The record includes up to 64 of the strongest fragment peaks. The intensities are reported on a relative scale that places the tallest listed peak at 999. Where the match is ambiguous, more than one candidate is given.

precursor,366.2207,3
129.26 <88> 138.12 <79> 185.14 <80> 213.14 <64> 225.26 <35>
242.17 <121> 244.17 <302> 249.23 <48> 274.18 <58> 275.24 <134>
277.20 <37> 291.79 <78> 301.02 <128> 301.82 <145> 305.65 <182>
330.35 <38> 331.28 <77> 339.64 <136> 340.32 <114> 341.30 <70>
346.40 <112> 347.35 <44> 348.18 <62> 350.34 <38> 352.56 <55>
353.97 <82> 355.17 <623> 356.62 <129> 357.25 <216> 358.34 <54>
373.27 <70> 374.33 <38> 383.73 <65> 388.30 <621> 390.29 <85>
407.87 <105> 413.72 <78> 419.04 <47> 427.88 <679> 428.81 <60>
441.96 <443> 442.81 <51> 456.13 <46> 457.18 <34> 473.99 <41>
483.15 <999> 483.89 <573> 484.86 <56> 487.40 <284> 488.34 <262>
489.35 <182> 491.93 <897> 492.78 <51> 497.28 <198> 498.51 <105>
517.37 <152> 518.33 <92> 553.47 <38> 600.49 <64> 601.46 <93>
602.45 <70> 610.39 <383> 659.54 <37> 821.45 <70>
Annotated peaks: y3 (331.28), y4 (388.30), y5 (487.40), y5 2+ (244.17), y6 (600.49), y6 2+ (301.02), y8 2+ (413.72), y9 2+ (491.93), b4 (497.28), b5 (610.39), b5 2+ (305.65), b6 2+ (355.17), b7 2+ (383.73), b6-H2O 2+ (346.40), a3 (340.32)
Interpretation: NRPEIVGLAK [0.98]
Monoisotopic mass: 1095.6400 Da
Backbone bonds with an ion: 6 of 9
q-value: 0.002
Precursor neutral mass: 1095.640 Da

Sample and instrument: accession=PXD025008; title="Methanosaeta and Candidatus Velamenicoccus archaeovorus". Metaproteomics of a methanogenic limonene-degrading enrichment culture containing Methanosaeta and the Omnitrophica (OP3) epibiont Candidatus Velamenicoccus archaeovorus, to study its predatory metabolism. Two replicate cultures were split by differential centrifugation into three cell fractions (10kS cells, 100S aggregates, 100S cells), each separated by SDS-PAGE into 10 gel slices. Proteins were digested with trypsin. Recorded with CID fragmentation (instrument: LTQ Orbitrap Velos). Expect fragment mass errors of up to 0.5 m/z.